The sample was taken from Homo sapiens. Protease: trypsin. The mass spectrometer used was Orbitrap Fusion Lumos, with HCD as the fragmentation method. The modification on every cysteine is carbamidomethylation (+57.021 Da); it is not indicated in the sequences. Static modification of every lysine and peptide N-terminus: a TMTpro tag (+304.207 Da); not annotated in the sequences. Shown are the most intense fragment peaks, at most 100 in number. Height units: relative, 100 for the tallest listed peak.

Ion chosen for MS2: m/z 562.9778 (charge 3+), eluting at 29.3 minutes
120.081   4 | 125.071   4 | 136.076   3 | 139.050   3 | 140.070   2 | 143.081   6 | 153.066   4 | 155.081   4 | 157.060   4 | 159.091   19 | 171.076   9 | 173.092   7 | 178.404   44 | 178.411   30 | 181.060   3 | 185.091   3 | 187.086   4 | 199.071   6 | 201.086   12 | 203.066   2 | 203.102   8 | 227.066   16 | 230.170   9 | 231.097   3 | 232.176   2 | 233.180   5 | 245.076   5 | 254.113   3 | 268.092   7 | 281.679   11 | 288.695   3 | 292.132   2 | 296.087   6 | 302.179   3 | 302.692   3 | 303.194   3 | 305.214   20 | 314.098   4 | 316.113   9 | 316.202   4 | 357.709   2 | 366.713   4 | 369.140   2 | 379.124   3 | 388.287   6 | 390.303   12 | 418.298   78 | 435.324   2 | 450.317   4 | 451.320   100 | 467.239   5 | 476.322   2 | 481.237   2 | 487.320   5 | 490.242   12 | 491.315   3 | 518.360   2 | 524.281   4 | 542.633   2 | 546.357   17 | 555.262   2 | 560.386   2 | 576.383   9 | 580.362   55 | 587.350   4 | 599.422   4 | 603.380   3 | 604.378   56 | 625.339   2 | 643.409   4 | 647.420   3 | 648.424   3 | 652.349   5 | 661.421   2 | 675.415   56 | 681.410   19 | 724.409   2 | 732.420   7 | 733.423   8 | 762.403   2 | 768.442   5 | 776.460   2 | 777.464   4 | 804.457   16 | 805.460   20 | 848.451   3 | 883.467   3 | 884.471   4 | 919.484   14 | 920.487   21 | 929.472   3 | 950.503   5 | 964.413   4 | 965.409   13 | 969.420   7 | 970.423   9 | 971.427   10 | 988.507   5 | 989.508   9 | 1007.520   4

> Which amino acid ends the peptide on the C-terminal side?
That is lysine (K).

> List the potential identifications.
LWAEDSTEK (prob. 99%)

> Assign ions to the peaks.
[(159.091, "Imm-W"), (173.092, "int. AE-CO"), (201.086, "int. AE"), (203.066, "int. DS"), (203.102, "int. TE-CO"), (227.066, "int. ED-H2O"), (231.097, "int. TE"), (245.076, "int. ED"), (281.679, "y2-H2O^2+"), (305.214, "intact tag"), (316.113, "int. AED"), (390.303, "a1"), (418.298, "b1"), (451.320, "y1"), (576.383, "a2"), (580.362, "y2"), (604.378, "b2"), (647.420, "a3"), (675.415, "b3"), (681.410, "y3"), (768.442, "y4"), (776.460, "a4"), (804.457, "b4"), (883.467, "y5"), (919.484, "b5"), (988.507, "b6-H2O")]

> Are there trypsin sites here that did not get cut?
No site was missed.

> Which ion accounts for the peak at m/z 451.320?
At m/z 451.320 the ion is y1, which denotes the last residue (K), charge 1+.

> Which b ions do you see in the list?
b1, b2, b3, b4 and b5.

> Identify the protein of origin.
Protein phosphatase 1 regulatory subunit 12A (PPP1R12A, O14974), residues 613 to 621.